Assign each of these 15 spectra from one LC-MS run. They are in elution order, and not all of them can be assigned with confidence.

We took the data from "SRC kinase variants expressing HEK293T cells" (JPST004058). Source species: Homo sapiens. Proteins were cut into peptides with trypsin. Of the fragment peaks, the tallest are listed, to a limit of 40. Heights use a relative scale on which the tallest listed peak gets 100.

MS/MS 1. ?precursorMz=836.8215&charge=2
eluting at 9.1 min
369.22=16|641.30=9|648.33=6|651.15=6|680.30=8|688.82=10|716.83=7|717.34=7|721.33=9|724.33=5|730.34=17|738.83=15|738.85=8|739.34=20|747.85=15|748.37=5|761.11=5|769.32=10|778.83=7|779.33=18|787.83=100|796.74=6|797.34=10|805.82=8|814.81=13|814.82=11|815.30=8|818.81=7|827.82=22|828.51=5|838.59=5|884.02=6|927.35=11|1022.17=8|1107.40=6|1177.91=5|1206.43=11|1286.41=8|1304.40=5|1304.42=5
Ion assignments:
- 369.22: y3
- 927.35: y8
- 1304.42: b11
- 648.33: b6-H3PO4
- 1206.43: b11-H3PO4
- 1286.41: b11-H2O
- 787.83: p-H3PO4^2+
- 827.82: p-H2O^2+
Candidate: T(+79.97)PSRHSC(+57.02)SGSS(+79.97)PPR [very weak, 15%] or TPSRHS(+79.97)C(+57.02)SGSS(+79.97)PPR [very weak, 15%] or TPS(+79.97)RHSC(+57.02)SGSS(+79.97)PPR [very weak, 15%]

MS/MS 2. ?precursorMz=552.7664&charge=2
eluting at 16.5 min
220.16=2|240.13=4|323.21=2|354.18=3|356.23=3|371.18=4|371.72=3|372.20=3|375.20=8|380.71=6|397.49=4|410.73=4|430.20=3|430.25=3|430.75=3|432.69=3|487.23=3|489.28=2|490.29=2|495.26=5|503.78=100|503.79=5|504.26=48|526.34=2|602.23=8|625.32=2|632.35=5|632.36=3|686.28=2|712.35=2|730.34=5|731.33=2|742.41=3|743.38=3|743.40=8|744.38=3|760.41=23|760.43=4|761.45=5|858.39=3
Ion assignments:
- 602.23: y4
- 730.34: y5
- 858.39: y6
- 375.20: b3
- 504.26: y4-H3PO4
- 632.35: y5-H3PO4
- 760.41: y6-H3PO4
- 380.71: y6-H3PO4^2+
- 430.25: y7-H3PO4^2+
- 503.78: p-H3PO4^2+
- 430.75: y7-H3PO4^2+ isotope
Candidate: FVQKPYS(+79.97)R [strong, 90%]

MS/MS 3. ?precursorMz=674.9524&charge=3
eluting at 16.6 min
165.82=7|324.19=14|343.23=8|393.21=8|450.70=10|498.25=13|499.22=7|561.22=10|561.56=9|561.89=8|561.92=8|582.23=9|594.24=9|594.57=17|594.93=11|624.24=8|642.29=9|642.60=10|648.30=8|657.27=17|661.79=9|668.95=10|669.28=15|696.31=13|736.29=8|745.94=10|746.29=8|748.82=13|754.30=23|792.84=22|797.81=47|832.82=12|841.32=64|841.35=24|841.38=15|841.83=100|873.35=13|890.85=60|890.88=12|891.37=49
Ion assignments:
- 450.70: y7^2+
- 754.30: y14^2+
- 797.81: y15^2+
- 841.32: y16^2+
- 561.22: y16^3+
- 890.85: y17^2+
- 661.79: y13-H3PO4^2+
- 748.82: y15-H3PO4^2+
- 832.82: y16-NH3^2+
- 324.19: b3-H2O
- 498.25: b5-H2O
- 642.29: p-H3PO4^3+
- 668.95: p-H2O^3+
- 669.28: p-NH3^3+
Candidate: ELVSSSSSGSDSDS(+79.97)EVDKK [very weak, 20%] or ELVSSSSSGSDS(+79.97)DSEVDKK [very weak, 15%] or ELVSSSS(+79.97)SGSDSDSEVDKK [very weak, 15%] or ELVSSSSS(+79.97)GSDSDSEVDKK [very weak, 15%]

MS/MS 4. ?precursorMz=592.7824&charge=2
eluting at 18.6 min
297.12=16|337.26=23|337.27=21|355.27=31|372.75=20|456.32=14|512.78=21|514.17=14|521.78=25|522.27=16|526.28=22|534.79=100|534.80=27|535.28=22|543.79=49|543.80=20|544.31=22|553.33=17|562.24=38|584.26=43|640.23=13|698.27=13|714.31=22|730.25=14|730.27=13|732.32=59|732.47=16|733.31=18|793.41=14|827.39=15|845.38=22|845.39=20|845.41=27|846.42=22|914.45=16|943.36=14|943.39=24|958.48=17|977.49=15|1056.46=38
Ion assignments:
- 562.24: y4
- 943.36: y7
- 1056.46: y8
- 355.27: b3
- 456.32: b4
- 732.32: y6-H3PO4
- 845.41: y7-H3PO4
- 958.48: y8-H3PO4
- 337.26: b3-H2O
- 543.79: p-H3PO4^2+
- 584.26: p-NH3^2+
Candidate: KLITS(+79.97)EEER [strong, 95%]

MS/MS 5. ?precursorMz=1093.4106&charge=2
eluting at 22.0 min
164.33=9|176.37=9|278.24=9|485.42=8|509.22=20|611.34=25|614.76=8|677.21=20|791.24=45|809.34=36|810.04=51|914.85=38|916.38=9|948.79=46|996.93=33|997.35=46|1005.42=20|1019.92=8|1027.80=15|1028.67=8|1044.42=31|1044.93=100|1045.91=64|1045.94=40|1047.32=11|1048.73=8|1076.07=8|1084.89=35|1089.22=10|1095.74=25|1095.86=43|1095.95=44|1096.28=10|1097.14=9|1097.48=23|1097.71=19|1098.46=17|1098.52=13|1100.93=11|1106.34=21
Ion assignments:
- 611.34: y5
- 509.22: b4
- 791.24: b6
- 1097.48: y10-H3PO4
- 997.35: b17-H2O^2+
- 1044.42: p-H3PO4^2+
- 1084.89: p-NH3^2+
Candidate: HQQDS(+79.97)DLSAAC(+57.02)S(+79.97)DADLHR [weak, 50%] or HQQDS(+79.97)DLS(+79.97)AAC(+57.02)SDADLHR [very weak, 5%]

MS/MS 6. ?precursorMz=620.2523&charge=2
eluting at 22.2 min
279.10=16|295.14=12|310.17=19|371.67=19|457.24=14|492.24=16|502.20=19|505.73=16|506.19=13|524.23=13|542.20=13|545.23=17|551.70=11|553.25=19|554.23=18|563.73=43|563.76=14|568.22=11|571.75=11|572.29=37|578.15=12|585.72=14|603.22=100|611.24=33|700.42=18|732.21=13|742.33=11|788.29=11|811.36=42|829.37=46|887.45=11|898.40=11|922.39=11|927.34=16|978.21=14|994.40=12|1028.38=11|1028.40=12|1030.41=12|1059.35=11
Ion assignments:
- 310.17: y2
- 457.24: y3
- 927.34: y7
- 1028.40: y8
- 742.33: y6-H3PO4
- 371.67: y6-H3PO4^2+
- 829.37: y7-H3PO4
- 506.19: y8-NH3^2+
- 554.23: y9-H2O^2+
- 295.14: b3-H2O
- 611.24: p-H2O^2+
Candidate: NPTSSS(+79.97)EFYK [weak, 60%] or NPTSS(+79.97)SEFYK [very weak, 35%] or NPTS(+79.97)SSEFYK [very weak, 5%]

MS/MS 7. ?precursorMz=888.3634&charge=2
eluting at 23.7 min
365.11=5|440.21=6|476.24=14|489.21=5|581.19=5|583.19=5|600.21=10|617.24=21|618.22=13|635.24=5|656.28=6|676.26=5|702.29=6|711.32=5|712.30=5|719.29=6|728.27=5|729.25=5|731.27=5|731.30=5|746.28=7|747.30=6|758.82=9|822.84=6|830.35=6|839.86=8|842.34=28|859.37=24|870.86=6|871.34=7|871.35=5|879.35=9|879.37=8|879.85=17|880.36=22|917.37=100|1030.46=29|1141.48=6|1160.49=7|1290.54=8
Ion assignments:
- 476.24: y4
- 917.37: y7
- 1030.46: y8
- 758.82: y12^2+
- 822.84: y13^2+
- 617.24: b5
- 746.28: b6
- 859.37: b7
- 1141.48: y9-H2O
- 600.21: b5-NH3
- 728.27: b6-H2O
- 729.25: b6-NH3
- 842.34: b7-NH3
- 879.35: p-H2O^2+
- 879.85: p-NH3^2+
- 880.36: p-NH3^2+ isotope
Candidate: MQNNEELPTY(+79.97)EEAK [strong, 85%]

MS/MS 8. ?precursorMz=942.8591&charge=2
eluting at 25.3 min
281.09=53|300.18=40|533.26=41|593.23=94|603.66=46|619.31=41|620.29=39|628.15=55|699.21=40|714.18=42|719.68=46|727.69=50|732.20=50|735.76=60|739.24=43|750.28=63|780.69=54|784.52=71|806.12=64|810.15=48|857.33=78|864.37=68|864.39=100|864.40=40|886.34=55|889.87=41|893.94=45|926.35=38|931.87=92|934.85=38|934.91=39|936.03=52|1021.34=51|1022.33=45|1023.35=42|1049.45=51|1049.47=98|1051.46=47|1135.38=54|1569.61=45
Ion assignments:
- 619.31: y6
- 864.37: y9
- 1049.45: y11
- 1569.61: y15
- 857.33: y17^2+
- 593.23: b8
- 1021.34: b11
- 1135.38: b13
Candidate: GGGGSGGYY(+79.97)GQGGMSGGGWR [strong, 85%]

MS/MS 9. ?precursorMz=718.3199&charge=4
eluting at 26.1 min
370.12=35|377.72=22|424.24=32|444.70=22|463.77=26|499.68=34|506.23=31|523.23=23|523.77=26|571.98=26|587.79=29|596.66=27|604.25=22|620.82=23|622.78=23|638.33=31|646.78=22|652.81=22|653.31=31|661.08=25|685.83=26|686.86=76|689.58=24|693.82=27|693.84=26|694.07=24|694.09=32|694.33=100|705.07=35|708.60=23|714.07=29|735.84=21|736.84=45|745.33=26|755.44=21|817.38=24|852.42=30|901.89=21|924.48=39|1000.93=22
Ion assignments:
- 852.42: y7
- 745.33: y19^3+
- 424.24: b7^2+
- 377.72: y7-H3PO4^2+
- 463.77: y9-H3PO4^2+
- 587.79: b10-H3PO4^2+
- 1000.93: b17-H2O^2+
- 693.82: p-H3PO4^4+
- 714.07: p-NH3^4+
- 694.07: p-H3PO4^4+ isotope
Candidate: HIKEEPLS(+79.97)EEEPC(+57.02)TSTAIAS(+79.97)PEKK [weak, 50%] or HIKEEPLSEEEPC(+57.02)TS(+79.97)TAIAS(+79.97)PEKK [very weak, 5%]

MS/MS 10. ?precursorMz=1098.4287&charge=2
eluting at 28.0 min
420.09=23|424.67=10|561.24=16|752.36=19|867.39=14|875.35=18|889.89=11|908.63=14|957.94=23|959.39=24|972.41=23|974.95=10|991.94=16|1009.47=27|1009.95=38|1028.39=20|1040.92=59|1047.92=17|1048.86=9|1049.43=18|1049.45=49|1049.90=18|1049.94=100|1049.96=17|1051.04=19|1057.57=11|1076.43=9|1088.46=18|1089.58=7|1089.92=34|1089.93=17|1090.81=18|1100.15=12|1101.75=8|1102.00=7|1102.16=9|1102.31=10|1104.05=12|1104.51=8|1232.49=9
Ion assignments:
- 752.36: y5
- 867.39: y6
- 1040.92: y16^2+
- 420.09: b3
- 991.94: y16-H3PO4^2+
- 1049.45: p-H3PO4^2+
- 1089.92: p-NH3^2+
- 1049.94: p-H3PO4^2+ isotope
Candidate: DHS(+79.97)PTPSVFNS(+79.97)DEERYR [weak, 55%] or DHS(+79.97)PTPS(+79.97)VFNSDEERYR [very weak, 10%] or DHS(+79.97)PT(+79.97)PSVFNSDEERYR [very weak, 10%] or DHSPT(+79.97)PSVFNS(+79.97)DEERYR [very weak, 5%]

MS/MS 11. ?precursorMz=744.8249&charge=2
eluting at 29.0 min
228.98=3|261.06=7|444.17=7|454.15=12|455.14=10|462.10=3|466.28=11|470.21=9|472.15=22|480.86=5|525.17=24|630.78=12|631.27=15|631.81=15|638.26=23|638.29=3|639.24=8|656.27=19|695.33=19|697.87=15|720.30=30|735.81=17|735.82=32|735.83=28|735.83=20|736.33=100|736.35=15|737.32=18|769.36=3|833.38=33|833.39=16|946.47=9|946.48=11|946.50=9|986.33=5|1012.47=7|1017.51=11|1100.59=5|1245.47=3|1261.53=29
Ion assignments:
- 720.30: y5
- 833.38: y6
- 946.47: y7
- 1017.51: y8
- 630.78: y9^2+
- 472.15: b3
- 656.27: b5
- 769.36: b6
- 454.15: b3-H2O
- 525.17: b4-H2O
- 638.26: b5-H2O
- 735.82: p-H2O^2+
- 736.33: p-NH3^2+
- 470.21: int LLY(+79.97)
Candidate: EVY(+79.97)ALLY(+79.97)SDKK [very strong, 98%]

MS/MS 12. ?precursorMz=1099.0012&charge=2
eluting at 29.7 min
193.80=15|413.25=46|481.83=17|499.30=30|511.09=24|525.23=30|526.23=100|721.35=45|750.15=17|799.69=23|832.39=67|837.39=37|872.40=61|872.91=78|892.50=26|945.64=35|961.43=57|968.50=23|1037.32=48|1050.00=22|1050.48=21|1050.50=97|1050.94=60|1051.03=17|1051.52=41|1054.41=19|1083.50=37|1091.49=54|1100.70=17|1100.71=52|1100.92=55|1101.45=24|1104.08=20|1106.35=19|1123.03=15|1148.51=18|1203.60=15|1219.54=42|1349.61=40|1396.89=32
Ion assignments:
- 1148.51: y10
- 1219.54: y11
- 872.40: y16^2+
- 525.23: b6
- 721.35: b8
- 832.39: b9-H2O
- 961.43: b10-NH3
- 1050.00: p-H3PO4^2+
Candidate: (-17.03)-QVAGDAPVEQATAETAS(+79.97)PVHR [moderate, 65%] or (-17.03)-QVAGDAPVEQATAET(+79.97)ASPVHR [very weak, 20%]

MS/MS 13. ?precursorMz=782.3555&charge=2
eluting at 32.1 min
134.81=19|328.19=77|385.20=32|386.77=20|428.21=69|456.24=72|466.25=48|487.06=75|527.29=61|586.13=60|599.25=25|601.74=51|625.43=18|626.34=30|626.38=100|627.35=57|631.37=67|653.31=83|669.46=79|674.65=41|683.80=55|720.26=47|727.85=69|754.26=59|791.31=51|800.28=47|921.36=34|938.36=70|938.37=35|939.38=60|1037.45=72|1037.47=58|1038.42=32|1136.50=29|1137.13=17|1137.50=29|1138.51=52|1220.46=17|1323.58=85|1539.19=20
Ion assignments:
- 720.26: y5
- 938.36: y7
- 1037.45: y8
- 1136.50: y9
- 428.21: b4
- 527.29: b5
- 626.34: b6
- 1137.50: y9 isotope
Candidate: LQGEVVAFDY(+79.97)QSK [strong, 90%]

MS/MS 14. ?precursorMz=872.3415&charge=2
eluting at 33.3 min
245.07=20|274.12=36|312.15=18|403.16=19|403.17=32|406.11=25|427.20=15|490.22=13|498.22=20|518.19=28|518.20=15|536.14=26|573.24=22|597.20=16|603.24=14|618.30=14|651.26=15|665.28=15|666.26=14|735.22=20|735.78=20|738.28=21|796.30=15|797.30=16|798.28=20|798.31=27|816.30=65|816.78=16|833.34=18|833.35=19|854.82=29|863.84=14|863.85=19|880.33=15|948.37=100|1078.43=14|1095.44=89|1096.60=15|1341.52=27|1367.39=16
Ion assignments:
- 833.34: y6
- 948.37: y7
- 1095.44: y8
- 1341.52: y10
- 735.78: y11^2+
- 274.12: b2
- 403.16: b3
- 518.19: b4
- 796.30: b6
- 1078.43: y8-NH3
- 536.14: int C(+57.02)EDM
Candidate: IC(+57.02)EDMFDSQEY(+79.97)VK [very strong, 98%]

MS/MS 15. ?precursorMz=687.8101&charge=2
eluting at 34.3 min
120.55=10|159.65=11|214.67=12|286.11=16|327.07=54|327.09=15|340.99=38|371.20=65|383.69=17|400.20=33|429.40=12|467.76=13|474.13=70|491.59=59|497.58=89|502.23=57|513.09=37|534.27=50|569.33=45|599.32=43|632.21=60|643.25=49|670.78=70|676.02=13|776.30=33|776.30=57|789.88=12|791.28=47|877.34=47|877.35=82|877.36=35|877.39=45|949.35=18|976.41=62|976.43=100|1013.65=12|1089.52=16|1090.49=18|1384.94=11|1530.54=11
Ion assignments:
- 776.30: y5
- 877.35: y6
- 976.41: y7
- 1089.52: y8
- 286.11: b3
- 599.32: b6
Candidate: GNNIVTY(+79.97)EWAK [strong, 90%]